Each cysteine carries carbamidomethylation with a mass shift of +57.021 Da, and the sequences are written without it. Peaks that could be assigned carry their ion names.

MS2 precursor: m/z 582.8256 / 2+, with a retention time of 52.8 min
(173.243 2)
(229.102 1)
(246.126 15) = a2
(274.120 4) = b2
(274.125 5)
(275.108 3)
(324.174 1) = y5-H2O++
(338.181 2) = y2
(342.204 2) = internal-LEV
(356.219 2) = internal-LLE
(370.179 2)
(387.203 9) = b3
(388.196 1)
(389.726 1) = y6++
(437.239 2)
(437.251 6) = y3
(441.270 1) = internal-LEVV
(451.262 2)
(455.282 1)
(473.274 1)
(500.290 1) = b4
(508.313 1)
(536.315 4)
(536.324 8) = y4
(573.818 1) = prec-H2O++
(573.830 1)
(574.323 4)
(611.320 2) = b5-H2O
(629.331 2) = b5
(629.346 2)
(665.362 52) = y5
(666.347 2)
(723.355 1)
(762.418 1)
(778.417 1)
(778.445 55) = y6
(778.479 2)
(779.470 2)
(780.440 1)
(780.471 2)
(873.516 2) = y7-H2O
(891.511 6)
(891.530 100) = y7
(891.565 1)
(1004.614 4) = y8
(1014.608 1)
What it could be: {"CILLEVVYR": "confident, 99%"}
Matched intensity: 83% | Bonds covered: 7 of 8 | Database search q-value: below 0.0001 | Order not fixed by the main ion series: Y8-R9

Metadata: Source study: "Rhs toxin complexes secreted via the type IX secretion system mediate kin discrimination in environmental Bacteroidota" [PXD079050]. The sample analysed here came from Chryseobacterium nematophagum. Recorded for this sample: material: culture supernatant (secreted proteins); genotype: wild type; time: overnight culture; extract: TCA precipitation. Digestion was done with trypsin. Acquired on timsTOF HT.